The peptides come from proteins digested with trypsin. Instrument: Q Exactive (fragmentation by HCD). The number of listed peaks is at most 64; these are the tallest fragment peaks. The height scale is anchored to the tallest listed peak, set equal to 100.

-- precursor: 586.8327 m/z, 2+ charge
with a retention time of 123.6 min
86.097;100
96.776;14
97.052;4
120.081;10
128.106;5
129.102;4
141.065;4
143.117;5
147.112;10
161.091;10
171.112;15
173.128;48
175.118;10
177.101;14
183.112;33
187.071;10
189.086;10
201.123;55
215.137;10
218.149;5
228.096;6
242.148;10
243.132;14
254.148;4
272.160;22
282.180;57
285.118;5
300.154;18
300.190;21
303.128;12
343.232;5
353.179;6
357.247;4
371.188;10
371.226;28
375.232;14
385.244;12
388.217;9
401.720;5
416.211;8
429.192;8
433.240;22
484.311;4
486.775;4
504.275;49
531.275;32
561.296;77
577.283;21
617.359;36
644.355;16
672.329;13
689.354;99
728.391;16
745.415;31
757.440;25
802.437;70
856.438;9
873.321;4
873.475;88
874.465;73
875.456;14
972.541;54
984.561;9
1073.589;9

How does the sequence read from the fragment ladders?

Precursor (2+) at m/z 586.8327: neutral mass 1171.651 Da.

Reading from the C-terminal end, the y series starts at water plus a proton (19.018):
y1 175.118: +156.100 = R
y3 375.232: +200.114 = a mass that would fit L/I + S, or T + V
y4 504.275: +129.043 = E
y5 561.296: +57.021 = G
y6 689.354: +128.058 = Q
y7 802.437: +113.083 = L/I
y8 873.475: +71.038 = A
y9 972.541: +99.066 = V
y10 1073.589: +101.048 = T
What is left from the last y ion to MH+: 99.07 = V

From a start of one proton (1.007), the b ions read from the N-terminal end:
b2 201.123: +200.116 = a mass that would fit L/I + S, or T + V
b3 300.190: +99.067 = V
b4 371.226: +71.036 = A
b5 484.311: +113.085 = L/I

From these steps alone: VTVALQGE[200.114 Da]R. I and L are not distinguished.

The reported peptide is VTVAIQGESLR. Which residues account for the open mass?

200.114: SL, 200.116 by calculation
Its calculated mass is 1171.656 Da, and the precursor gives 1171.651.

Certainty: near certain, 99%
Assignments: 86.097 = imm L/I, 143.117 = internal VA-CO, 171.112 = internal VA, 173.128 = a2, 175.118 = y1, 183.112 = b2-H2O, 187.071 = internal GE, 201.123 = b2, 242.148 = internal IQ, 254.148 = internal TVA-H2O, 272.160 = internal TVA, 282.180 = b3-H2O, 300.190 = b3, 343.232 = a4, 371.226 = b4, 375.232 = y3, 385.244 = internal TVAI, 401.720 = y7++, 484.311 = b5, 486.775 = y9++, 504.275 = y4, 561.296 = y5, 672.329 = y6-NH3, 689.354 = y6, 802.437 = y7, 873.475 = y8, 972.541 = y9, 1073.589 = y10